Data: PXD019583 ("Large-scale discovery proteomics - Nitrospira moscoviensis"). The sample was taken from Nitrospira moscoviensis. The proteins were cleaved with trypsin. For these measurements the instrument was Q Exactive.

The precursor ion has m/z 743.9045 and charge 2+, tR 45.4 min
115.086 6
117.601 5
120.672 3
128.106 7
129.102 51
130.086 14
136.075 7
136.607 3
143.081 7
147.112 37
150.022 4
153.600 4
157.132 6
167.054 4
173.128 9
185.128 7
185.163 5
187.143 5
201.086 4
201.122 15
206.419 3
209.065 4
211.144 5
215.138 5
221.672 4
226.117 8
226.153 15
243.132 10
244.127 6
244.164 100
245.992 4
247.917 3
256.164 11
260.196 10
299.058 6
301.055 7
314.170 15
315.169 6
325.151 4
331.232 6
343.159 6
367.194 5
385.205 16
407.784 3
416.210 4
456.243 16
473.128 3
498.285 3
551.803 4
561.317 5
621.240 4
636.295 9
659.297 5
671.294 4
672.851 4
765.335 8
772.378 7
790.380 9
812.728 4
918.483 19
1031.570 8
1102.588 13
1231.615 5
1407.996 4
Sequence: AALEAIKNDTEALK
Conf.: 99%
Runners-up: none in contention
Mods: none; Error: -6.3 ppm; Matched intensity: 43%; Bond coverage: 10 of 13; Protein: DUF4398 domain-containing protein (NITMOv2_0279, A0A0K2G6Y9); Species: Nitrospira moscoviensis; Order not shown by the fragments: N8-D9, T10-E11
Identified fragments:
147.112 → y1
260.196 → y2
331.232 → y3
561.317 → y5
790.380 → y7
918.483 → y8
1031.570 → y9
1102.588 → y10
551.803 → y10++
143.081 → b2
256.164 → b3
385.205 → b4
456.243 → b5
129.102 → y1-H2O
130.086 → y1-NH3
772.378 → y7-H2O
367.194 → b4-H2O
115.086 → a2
314.170 → ALE internal